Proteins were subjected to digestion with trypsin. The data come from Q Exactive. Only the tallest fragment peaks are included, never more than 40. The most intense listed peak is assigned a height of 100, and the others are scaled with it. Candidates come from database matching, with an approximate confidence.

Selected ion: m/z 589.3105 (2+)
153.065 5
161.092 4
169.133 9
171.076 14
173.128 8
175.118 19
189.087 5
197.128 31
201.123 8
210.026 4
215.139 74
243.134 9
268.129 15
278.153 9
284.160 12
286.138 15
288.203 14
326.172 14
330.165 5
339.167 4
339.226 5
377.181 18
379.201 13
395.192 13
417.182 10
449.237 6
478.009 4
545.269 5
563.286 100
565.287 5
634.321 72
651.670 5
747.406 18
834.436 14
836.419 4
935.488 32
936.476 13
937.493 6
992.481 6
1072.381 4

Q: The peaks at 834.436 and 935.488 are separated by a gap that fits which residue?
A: A difference of 101.052 is observed; it matches threonine (T), residue mass 101.048.

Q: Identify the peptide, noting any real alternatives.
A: EITSLAPSTMK
Est. probability: 99%

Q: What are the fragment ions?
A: [(161.092, "internal-TS-CO"), (171.076, "internal-TS-H2O"), (173.128, "internal-SL-CO"), (189.087, "internal-TS"), (201.123, "internal-SL"), (215.139, "a(2)"), (243.134, "b(2)"), (268.129, "internal-PST-H2O"), (278.153, "y(2)"), (286.138, "internal-PST"), (326.172, "b(3)-H2O"), (379.201, "y(3)"), (417.182, "internal-PSTM"), (545.269, "y(5)-H2O"), (563.286, "y(5)"), (634.321, "y(6)"), (747.406, "y(7)"), (834.436, "y(8)"), (935.488, "y(9)")]

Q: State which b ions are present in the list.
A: b2.

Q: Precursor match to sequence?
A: Compared with the calculated m/z (589.3103), the error amounts to +0.4 ppm.